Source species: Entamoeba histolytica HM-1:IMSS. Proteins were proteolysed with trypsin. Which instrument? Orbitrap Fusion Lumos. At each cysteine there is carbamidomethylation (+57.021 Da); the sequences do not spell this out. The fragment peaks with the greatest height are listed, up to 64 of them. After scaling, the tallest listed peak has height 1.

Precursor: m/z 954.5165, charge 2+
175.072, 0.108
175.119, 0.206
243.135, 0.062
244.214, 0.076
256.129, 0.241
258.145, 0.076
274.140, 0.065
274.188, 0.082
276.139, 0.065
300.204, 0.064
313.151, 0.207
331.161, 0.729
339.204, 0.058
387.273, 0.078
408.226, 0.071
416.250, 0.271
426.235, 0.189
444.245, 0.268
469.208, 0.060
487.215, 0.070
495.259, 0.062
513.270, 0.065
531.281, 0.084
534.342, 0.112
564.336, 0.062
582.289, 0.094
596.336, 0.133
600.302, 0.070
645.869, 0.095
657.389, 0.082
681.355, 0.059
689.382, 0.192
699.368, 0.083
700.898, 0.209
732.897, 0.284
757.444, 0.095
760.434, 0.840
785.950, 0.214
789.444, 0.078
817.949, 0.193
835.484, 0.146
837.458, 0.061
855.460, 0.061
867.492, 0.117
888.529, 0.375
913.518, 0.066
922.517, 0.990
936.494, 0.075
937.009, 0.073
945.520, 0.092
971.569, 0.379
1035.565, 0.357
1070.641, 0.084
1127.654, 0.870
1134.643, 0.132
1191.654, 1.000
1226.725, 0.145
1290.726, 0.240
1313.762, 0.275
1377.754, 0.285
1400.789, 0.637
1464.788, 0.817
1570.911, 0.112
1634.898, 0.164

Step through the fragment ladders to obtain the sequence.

Precursor neutral mass is 1907.018 Da (m/z 954.5165, charge state 2+).

With water plus a proton (19.018) as the starting point, the y ladder from the C-terminus reads:
y1 175.119: +156.101 = R
y2 274.188: +99.069 = V
y3 387.273: +113.085 = L/I
y4 534.342: +147.069 = F
y6 760.434: +226.092 = a gap that fits E + P (order open)
y7 888.529: +128.095 = K
y8 1035.565: +147.036 = M(+15.99)
y9 1134.643: +99.078 = V
y10 1191.654: +57.011 = G
y11 1290.726: +99.072 = V
y12 1377.754: +87.028 = S
y13 1464.788: +87.034 = S
y15 1634.898: +170.110 = a gap that fits A + V, or G + L/I (order open)
Step from the last y ion to MH+: 273.13 = a gap that fits C(+57.02) + L/I, or S + W (order open)

b series, read from the N-terminus, beginning at a proton (1.007):
b2 175.072: +174.065 = tentatively S + S
b3 274.140: +99.068 = V
b4 331.161: +57.021 = G
b5 444.245: +113.084 = L/I
b6 531.281: +87.036 = S

These singly charged ions give only part of the sequence: [gap 174.065]VGLSSVGVM(+15.99)K[gap 226.092]FLVR. L is written for L/I.

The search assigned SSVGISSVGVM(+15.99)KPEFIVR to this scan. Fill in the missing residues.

SS accounts for the 174.065 gap (calc. 174.064).
PE accounts for the 226.092 gap (calc. 226.095).
Calculated mass 1907.019 Da; observed 1907.018 Da.

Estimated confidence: confident, 99%
Fragment annotation: b2 (175.072), y1 (175.119), b3-H2O (256.129), int GIS (258.145), b3 (274.140), y2 (274.188), int M(+15.99)K (276.139), b4-H2O (313.151), b4 (331.161), y3 (387.273), a5 (416.250), b5-H2O (426.235), b5 (444.245), b6-H2O (513.270), b6 (531.281), y4 (534.342), y10-CH4SO²⁺ (564.336), y10²⁺ (596.336), b7-H2O (600.302), y11²⁺ (645.869), y12²⁺ (689.382), b8-H2O (699.368), y13-CH4SO²⁺ (700.898), y13²⁺ (732.897), y14-CH4SO²⁺ (757.444), y6 (760.434), y15-CH4SO²⁺ (785.950), y14²⁺ (789.444), y15²⁺ (817.949), y16-CH4SO²⁺ (835.484), b10-H2O (855.460), y16²⁺ (867.492), y7 (888.529), precursor-CH4SO²⁺ (922.517), precursor-H2O²⁺ (945.520), y8-CH4SO (971.569), y8 (1035.565), y9-CH4SO (1070.641), y10-CH4SO (1127.654), y9 (1134.643), y10 (1191.654), y11-CH4SO (1226.725), y11 (1290.726), y12-CH4SO (1313.762), y12 (1377.754), y13-CH4SO (1400.789), y13 (1464.788), y15 (1634.898)